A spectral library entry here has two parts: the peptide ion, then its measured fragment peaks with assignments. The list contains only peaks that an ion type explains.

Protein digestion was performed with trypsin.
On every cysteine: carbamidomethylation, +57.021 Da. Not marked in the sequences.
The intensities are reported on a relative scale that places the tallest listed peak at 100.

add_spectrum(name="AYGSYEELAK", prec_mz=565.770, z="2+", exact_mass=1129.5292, mz=[207.105, 292.119, 331.234, 530.255, 589.302, 752.397, 839.420, 878.426, 896.433, 1059.478, 1130.530], ab=[49, 9, 9, 6, 8, 6, 15, 6, 100, 6, 24], assignment=["a2", "b3", "y3", "y9++", "y5", "y6", "y7", "y8-H2O", "y8", "y9", "parent"])
Conf.: firm